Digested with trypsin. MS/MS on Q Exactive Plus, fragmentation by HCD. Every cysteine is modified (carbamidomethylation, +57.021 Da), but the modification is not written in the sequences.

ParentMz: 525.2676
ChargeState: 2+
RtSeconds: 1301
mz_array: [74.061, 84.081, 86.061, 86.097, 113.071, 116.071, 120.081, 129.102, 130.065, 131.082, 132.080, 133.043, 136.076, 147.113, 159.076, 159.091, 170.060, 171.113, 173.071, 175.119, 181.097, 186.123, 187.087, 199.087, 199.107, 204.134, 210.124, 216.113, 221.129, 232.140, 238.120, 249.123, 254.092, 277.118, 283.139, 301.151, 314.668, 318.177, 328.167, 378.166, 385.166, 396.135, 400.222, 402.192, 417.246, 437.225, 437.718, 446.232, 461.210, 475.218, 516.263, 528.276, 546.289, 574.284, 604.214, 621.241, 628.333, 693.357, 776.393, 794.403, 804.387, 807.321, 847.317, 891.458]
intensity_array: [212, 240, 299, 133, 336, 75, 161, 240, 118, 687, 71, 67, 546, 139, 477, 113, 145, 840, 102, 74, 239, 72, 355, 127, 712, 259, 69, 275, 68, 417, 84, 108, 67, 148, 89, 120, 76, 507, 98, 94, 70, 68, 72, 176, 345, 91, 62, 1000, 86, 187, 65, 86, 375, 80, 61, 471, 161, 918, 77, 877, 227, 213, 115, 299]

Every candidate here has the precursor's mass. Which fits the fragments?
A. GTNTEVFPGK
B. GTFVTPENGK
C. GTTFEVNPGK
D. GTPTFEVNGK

Option D. Matching b and y ions: 5 for A, 6 for B, 5 for C and 10 for D.

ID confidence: 99%
Peak identities: 147.113 [y1], 204.134 [y2], 318.177 [y3], 417.246 [y4], 546.289 [y5], 693.357 [y6], 794.403 [y7], 891.458 [y8], 446.232 [y8(2+)], 159.076 [b2], 129.102 [y1-H2O], 186.123 [y2-H2O], 301.151 [y3-NH3], 400.222 [y4-NH3], 528.276 [y5-H2O], 776.393 [y7-H2O], 437.225 [y8-H2O(2+)], 437.718 [y8-NH3(2+)], 238.120 [b3-H2O], 131.082 [a2], 516.263 [p-H2O(2+)], 171.113 [int TP-CO], 181.097 [int TP-H2O], 199.107 [int TP], 221.129 [int TF-CO], 249.123 [int TF], 277.118 [int FE], 378.166 [int TFE], 475.218 [int PTFE], 574.284 [int PTFEV], 74.061 [imm T], 84.081 [imm K-NH3], 120.081 [imm F]